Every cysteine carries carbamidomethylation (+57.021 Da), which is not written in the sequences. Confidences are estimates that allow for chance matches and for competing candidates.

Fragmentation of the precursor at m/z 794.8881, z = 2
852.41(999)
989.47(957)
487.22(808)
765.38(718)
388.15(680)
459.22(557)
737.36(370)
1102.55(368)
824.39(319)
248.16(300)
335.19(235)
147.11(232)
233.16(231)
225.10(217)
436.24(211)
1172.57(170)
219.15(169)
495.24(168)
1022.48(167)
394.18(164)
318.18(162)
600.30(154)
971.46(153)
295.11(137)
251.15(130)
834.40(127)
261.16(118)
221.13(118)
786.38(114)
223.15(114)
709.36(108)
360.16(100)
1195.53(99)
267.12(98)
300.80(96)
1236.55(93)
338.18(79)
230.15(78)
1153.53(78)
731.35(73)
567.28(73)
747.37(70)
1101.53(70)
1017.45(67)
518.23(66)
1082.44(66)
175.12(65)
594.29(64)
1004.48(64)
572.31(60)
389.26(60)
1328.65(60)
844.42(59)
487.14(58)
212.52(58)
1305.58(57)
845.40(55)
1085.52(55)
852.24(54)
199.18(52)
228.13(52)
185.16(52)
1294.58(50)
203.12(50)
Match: (pyro)-QEFVIHSPTMTSTK [almost certain]
Mods: cyclisation to pyroglutamate on the N-terminus | Elemental formula: C70H109N17O23S | Intensity explained: 74% | Species: Rattus norvegicus | Precursor neutral mass: 1587.762 Da | Residues whose order the peaks leave open: Q1-F3, P8-T9
Ions assigned: [(147.11, "y1"), (223.15, "int. IH-CO"), (225.10, "int. HS"), (230.15, "y2-H2O"), (248.16, "y2"), (251.15, "int. IH"), (335.19, "y3"), (338.18, "int. IHS"), (360.16, "a3"), (388.15, "b3"), (436.24, "y4"), (459.22, "a4"), (487.22, "b4"), (495.24, "y9^2"), (518.23, "int. PTMTS"), (567.28, "y5"), (572.31, "a5"), (600.30, "b5"), (737.36, "b6"), (747.37, "y7-H2O"), (765.38, "y7"), (786.38, "precursor-NH3^2"), (824.39, "b7"), (834.40, "y8-H2O"), (852.41, "y8"), (971.46, "y9-H2O"), (989.47, "y9"), (1004.48, "b9-H2O"), (1085.52, "y10-NH3"), (1102.55, "y10"), (1153.53, "b10")]

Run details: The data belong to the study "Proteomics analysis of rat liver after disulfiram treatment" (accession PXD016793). Organism(s): Rattus norvegicus. Protease: trypsin. The measurements used Q Exactive as the mass spectrometer and HCD for fragmentation.